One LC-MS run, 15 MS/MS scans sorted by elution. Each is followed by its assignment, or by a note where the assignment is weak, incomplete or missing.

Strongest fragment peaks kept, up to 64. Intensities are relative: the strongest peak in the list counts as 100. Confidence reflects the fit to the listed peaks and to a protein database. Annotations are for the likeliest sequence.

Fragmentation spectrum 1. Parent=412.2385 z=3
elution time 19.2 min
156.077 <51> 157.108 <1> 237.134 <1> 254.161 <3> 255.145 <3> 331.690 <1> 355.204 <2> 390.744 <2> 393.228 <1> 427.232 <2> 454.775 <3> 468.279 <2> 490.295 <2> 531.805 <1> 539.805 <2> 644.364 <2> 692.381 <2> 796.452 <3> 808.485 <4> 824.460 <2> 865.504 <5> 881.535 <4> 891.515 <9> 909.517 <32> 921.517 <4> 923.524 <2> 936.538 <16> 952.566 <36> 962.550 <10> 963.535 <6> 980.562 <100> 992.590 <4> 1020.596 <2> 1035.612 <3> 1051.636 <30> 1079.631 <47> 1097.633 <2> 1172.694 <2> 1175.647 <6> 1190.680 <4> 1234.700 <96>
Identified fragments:
  156.077 y1
  255.145 y2
  427.232 y4
  539.805 y10^2+
  254.161 b2
  355.204 b6^2+
  808.485 b7
  909.517 b8
  980.562 b9
  1079.631 b10
  237.134 b2-17
  490.295 b4-17
  692.381 b6-17
  891.515 b8-18
  962.550 b9-18
  963.535 b9-17
  531.805 b10-17^2+
  881.535 a8
  952.566 a9
  1051.636 a10
  1234.700 precursor
Peptide call: RPRPTTVTAVH
Probability: 99%
Mass error: -0.4 ppm
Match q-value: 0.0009
From protein: Calcium/calmodulin-dependent protein kinase type 1D (CAMK1D, Q8IU85)
Location: 371-381

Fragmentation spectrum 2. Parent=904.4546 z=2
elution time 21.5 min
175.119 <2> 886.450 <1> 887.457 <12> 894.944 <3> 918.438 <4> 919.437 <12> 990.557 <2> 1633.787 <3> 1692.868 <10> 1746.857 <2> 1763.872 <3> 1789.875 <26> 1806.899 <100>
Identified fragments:
  175.119 y1
  1692.868 y14
  1633.787 b14
Peptide call: DRNTQIYKAQAQTDR
Probability: 60%
Runners-up: something else (40%)

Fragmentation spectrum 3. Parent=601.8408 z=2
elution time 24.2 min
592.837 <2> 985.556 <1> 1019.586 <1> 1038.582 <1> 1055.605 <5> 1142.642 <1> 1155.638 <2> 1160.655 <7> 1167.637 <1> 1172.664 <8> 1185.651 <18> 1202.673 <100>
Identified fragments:
  1019.586 b9-18
  592.837 precursor-18^2+
  1202.673 precursor
Peptide call: SPRRSPRISF
Probability: 60%
Runners-up: something else (40%)

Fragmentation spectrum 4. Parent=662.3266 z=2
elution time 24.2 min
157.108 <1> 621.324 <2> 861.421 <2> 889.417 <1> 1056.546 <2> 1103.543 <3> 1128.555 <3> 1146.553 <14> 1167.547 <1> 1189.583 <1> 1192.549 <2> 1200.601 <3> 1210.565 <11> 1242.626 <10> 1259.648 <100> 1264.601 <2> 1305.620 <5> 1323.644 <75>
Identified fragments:
  1167.547 y10
  889.417 b8
  1192.549 b10
  1103.543 y10-64
  1128.555 b10-64
  861.421 a8
  1323.644 precursor
Peptide call: RPAASENYM(+15.99)RL
Probability: 90%
Mass error: -1.1 ppm
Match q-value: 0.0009
From protein: General transcription factor IIF subunit 2 (GTF2F2, P13984)
Location: 117-127

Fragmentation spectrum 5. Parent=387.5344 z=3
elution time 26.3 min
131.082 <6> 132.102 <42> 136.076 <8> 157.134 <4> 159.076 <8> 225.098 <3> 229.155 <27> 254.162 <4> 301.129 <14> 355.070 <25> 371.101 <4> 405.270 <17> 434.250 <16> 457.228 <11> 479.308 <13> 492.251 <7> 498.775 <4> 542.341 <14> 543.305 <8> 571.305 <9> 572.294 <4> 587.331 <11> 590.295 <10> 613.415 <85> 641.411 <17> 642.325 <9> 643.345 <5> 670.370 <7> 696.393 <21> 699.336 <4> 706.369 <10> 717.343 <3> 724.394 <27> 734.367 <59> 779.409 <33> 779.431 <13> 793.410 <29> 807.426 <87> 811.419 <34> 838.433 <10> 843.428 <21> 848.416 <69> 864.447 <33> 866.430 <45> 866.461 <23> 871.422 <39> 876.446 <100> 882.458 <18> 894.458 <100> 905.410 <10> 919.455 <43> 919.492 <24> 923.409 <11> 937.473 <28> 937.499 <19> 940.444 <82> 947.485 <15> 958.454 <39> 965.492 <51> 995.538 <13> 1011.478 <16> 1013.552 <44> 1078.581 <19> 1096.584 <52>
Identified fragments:
  132.102 y1
  590.295 y5
  1013.552 y9
  571.305 b5
  734.367 b6
  871.422 b7
  958.454 b8
  995.538 y9-18
  498.775 y9-17^2+
  670.370 b6-64
  717.343 b6-17
  807.426 b7-64
  894.458 b8-64
  940.444 b8-18
  965.492 b9-64
  1011.478 b9-18
  543.305 a5
  706.369 a6
  843.428 a7
  587.331 internal PRGIY
  136.076 imm(Y)
Peptide call: M(+15.99)PRGIYHSAL
Probability: 98%
Mass error: +0.5 ppm
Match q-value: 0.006
From protein: Focadhesin (FOCAD, Q5VW36)
Location: 789-798

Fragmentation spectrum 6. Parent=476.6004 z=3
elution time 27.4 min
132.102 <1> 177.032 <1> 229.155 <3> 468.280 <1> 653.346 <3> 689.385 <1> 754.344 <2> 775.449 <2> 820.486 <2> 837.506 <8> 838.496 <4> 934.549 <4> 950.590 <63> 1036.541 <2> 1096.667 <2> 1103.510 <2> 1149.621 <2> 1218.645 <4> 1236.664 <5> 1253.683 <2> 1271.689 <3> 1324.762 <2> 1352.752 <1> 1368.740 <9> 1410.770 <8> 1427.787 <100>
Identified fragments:
  775.449 y7
  1271.689 y12
  653.346 b6
  1253.683 b11
  1352.752 b12
  1036.541 b9-17
  1149.621 b10-17
  1236.664 b11-17
  1324.762 a12
  1427.787 precursor
Peptide call: RPGRGEPRFISVG
Probability: 90%
Mass error: +0.0 ppm
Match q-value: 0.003

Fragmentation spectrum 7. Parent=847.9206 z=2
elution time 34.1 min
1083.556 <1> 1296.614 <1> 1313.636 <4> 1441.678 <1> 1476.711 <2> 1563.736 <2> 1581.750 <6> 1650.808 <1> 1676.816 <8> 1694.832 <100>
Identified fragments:
  1441.678 y13
  1083.556 b10
  1313.636 b12
  1476.711 b13
  1563.736 b14
  1296.614 b12-17
  1694.832 precursor
Peptide call: RPRESLGGTETEYSL
Probability: 90%
Mass error: -0.3 ppm
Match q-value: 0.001
From protein: Germinal center-associated signaling and motility protein (GCSAM, Q8N6F7)
Location: 116-130

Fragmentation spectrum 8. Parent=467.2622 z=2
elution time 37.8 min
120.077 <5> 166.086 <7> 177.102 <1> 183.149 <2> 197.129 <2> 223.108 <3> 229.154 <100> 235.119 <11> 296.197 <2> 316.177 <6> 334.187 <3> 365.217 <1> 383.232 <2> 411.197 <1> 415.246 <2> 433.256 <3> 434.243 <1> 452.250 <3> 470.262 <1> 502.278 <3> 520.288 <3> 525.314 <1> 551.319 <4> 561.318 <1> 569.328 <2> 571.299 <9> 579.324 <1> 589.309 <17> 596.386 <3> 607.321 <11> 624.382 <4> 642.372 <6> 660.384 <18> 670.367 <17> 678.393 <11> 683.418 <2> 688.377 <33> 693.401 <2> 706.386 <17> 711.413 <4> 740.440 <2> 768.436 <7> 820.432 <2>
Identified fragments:
  166.086 y1
  223.108 y2
  820.432 y8
  525.314 b5
  624.382 b6
  711.413 b7
  768.436 b8
  693.401 b7-18
  183.149 a2
  596.386 a6
  683.418 a7
  740.440 a8
Peptide call: LPRASVSGF
Probability: 90%
Mass error: +2.0 ppm
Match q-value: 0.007
From protein: Partitioning defective 6 homolog alpha (PARD6A, Q9NPB6)
Location: 31-39
Likely also present: HPVVSSVPL (2+), giving y2 229.154, b2 235.119, b3 334.187, b4 433.256, b5 520.288, b6 607.321, b7 706.386

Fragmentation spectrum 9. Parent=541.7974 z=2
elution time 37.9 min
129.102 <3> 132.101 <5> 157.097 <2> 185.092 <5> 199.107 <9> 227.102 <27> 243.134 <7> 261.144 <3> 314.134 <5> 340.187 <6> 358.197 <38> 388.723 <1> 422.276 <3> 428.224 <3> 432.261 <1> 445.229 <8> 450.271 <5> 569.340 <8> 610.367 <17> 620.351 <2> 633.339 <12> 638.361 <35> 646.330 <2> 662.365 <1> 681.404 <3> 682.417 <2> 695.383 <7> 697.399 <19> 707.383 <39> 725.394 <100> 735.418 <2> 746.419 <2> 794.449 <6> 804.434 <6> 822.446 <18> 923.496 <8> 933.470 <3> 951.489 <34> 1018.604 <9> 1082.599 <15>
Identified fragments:
  132.101 y1
  261.144 y2
  358.197 y3
  445.229 y4
  185.092 b2
  428.224 b4
  638.361 b6
  725.394 b7
  822.446 b8
  951.489 b9
  243.134 y2-18
  340.187 y3-18
  620.351 b6-18
  707.383 b7-18
  804.434 b8-18
  933.470 b9-18
  157.097 a2
  610.367 a6
  697.399 a7
  794.449 a8
  923.496 a9
  199.107 internal PE-28
  227.102 internal PE
  314.134 internal SPE
Peptide call: SPRSPISPEL
Probability: 98%
Mass error: +3.2 ppm
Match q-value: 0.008
From protein: KAT8 regulatory NSL complex subunit 1 (KANSL1, Q7Z3B3)
Location: 988-997

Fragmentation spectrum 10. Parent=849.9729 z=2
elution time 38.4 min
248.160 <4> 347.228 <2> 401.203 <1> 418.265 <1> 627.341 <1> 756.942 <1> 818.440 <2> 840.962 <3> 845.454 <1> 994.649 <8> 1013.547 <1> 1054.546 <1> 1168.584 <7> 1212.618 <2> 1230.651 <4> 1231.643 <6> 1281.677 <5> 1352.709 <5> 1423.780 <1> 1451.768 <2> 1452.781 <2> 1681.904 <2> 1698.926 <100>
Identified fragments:
  248.160 y2
  347.228 y3
  418.265 y4
  756.942 y14^2+
  401.203 b4
  1054.546 b10
  1168.584 b11
  1281.677 b12
  1352.709 b13
  1451.768 b14
  1423.780 a14
  840.962 precursor-18^2+
  1698.926 precursor
  1452.781 b14 isotope
Peptide call: GELTPRTGEINIAVTK
Probability: 90%
Mass error: +0.0 ppm
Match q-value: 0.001
From protein: E3 ubiquitin-protein ligase RNF130 (RNF130, Q86XS8)
Location: 369-384

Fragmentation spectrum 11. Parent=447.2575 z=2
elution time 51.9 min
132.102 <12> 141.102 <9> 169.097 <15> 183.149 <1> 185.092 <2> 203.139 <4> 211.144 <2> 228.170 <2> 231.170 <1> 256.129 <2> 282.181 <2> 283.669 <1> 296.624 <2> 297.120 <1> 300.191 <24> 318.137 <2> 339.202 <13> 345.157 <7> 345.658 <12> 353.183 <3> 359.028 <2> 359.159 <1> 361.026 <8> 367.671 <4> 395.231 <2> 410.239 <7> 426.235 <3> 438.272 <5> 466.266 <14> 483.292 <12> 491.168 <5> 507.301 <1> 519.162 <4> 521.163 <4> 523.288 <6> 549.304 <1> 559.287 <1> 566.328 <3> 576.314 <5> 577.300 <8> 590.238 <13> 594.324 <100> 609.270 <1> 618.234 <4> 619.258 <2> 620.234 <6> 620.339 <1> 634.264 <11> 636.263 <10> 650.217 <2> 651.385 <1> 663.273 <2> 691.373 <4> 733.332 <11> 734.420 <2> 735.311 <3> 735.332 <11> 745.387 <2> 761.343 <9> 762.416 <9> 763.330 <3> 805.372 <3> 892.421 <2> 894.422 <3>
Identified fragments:
  132.102 y1
  203.139 y2
  300.191 y3
  169.097 b2
  256.129 b3
  353.183 b4
  466.266 b5
  594.324 b6
  691.373 b7
  762.416 b8
  282.181 y3-18
  410.239 y4-18
  576.314 b6-18
  577.300 b6-17
  745.387 b8-17
  141.102 a2
  438.272 a5
  566.328 a6
  734.420 a8
  183.149 internal PL-28
  185.092 internal PS
  211.144 internal PL
  339.202 internal PLQ
  395.231 internal PSPL
  426.235 internal SPLQ
  523.288 internal PSPLQ
  620.339 internal PSPLQP
Peptide call: APSPLQPAL
Probability: 95%
Mass error: -1.5 ppm
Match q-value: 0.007
From protein: Splicing factor YJU2 (YJU2, Q9BW85)
Location: 218-226

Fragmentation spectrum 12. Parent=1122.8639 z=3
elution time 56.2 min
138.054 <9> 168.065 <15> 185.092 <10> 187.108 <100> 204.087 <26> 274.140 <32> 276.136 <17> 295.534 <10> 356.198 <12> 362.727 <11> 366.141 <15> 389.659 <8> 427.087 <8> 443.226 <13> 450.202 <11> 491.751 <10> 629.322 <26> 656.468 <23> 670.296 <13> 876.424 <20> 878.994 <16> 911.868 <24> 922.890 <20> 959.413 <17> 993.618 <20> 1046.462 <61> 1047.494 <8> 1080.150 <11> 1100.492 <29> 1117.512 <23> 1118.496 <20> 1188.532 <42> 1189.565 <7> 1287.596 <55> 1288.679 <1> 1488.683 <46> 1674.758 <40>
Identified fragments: no ion series assigned
Peptide call: no confident match

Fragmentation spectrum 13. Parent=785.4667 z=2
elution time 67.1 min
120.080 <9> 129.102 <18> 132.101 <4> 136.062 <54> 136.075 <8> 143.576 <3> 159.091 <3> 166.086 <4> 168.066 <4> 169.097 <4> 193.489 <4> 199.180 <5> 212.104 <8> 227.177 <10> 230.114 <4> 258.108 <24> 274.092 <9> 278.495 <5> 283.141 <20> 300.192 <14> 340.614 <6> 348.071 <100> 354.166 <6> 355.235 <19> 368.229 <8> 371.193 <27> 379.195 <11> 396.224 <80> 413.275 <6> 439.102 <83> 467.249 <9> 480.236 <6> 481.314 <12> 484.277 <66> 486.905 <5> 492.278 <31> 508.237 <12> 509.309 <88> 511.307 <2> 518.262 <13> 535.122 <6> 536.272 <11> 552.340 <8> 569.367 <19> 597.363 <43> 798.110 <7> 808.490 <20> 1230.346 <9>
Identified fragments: no ion series assigned
Peptide call: unidentified

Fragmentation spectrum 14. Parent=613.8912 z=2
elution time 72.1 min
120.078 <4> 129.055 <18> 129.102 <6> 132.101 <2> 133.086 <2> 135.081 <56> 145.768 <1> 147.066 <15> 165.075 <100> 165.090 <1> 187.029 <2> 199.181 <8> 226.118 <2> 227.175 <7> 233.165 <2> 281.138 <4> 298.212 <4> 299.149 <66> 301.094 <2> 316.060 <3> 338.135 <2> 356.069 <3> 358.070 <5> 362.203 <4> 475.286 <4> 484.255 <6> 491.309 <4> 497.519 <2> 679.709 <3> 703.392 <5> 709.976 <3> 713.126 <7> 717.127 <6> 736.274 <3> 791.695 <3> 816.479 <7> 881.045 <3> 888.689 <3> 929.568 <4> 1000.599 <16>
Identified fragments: no ion series assigned
Peptide call: not identified

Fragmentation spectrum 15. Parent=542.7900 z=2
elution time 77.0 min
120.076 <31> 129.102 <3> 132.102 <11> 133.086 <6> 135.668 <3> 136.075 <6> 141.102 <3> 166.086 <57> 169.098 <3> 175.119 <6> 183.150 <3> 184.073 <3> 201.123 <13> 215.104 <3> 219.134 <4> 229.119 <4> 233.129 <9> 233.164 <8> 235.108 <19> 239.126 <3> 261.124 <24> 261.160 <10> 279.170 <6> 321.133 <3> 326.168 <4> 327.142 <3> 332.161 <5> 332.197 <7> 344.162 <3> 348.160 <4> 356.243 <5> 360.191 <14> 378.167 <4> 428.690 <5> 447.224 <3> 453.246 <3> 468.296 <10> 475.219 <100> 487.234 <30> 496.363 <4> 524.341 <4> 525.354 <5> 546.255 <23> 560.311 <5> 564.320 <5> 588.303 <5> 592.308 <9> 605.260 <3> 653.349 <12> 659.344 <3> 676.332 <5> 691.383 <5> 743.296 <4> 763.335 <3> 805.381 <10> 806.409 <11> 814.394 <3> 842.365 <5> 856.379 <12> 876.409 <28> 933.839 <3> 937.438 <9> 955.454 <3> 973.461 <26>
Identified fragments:
  166.086 y1
  279.170 y2
  261.160 b2
  332.197 b3
  592.308 b5
  691.383 b6
  806.409 b7
  233.164 a2
  564.320 a5
  136.075 imm(Y)
Peptide call: IFAPYVDIF
Probability: 90%
Mass error: +1.3 ppm
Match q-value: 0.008
From protein: Zinc finger protein 235 (ZNF235, Q14590)
Location: 209-217

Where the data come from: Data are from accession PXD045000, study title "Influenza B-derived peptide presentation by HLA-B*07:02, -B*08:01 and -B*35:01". Derived from Homo sapiens. The study identifies influenza B virus peptides presented by HLA-B*07:02, -B*08:01 and -B*35:01, using C1R B-lymphoblastoid cells transfected with each allele, infected with influenza B or left uninfected, and profiling HLA class I immunopeptidomes. This deposit holds the uninfected C1R.B*07:02 and C1R.B*35:01 samples, each split into 9 peptide fraction pools. The sample: strain: C1R.B*07:02; material: B-lymphoblastoid cells; genotype: transfected with HLA-B*07:02; treatment: uninfected; extract: HLA class I peptides immunopurified with W6/32 antibody; fraction: pool 6. Protease digestion: not performed. Measured on Q Exactive.